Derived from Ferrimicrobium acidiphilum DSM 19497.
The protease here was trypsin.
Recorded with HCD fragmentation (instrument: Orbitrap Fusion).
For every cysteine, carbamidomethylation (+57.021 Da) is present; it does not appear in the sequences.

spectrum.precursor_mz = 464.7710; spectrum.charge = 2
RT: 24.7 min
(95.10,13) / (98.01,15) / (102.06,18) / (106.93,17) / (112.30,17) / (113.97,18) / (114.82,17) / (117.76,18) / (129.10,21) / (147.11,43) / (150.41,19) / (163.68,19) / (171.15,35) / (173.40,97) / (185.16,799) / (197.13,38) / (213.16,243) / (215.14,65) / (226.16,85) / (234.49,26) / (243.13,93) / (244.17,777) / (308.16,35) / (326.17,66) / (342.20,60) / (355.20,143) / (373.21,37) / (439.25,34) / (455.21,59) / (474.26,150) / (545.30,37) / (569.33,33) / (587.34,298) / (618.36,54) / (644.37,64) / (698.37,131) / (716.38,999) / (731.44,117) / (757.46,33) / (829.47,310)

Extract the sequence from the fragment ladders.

The precursor appears at m/z 464.7710 with charge 2+; its neutral mass is 927.527 Da.

y ladder, starting at 19.018 for water plus a proton, read from the C-terminus:
y1 147.11: +128.09 = K
y2 244.17: +97.06 = P
y3 373.21: +129.04 = E
y4 474.26: +101.05 = T
y5 587.34: +113.08 = L/I
y6 716.38: +129.04 = E
y7 829.47: +113.09 = L/I
Delta mass, final y ion to intact peptide (MH+): 99.06 = V

b ions read from the N-terminal end; the starting point is a proton (1.007):
b2 213.16: +212.15 = possibly L/I + V (order not shown)
b3 342.20: +129.04 = E

The match is the peptide VLELTEPK. Its calculated mass is 927.528 Da. Telling L from I takes more than these masses.

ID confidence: 99%
What each peak is:
- imm(E), 102.06
- y1-H2O, 129.10
- y1, 147.11
- a2, 185.16
- internal LT-H2O, 197.13
- b2, 213.16
- internal LT, 215.14
- y2-H2O, 226.16
- internal LE, 243.13
- y2, 244.17
- b3, 342.20
- y3-H2O, 355.20
- y3, 373.21
- y4, 474.26
- y5-H2O, 569.33
- y5, 587.34
- y6-H2O, 698.37
- y6, 716.38
- y7, 829.47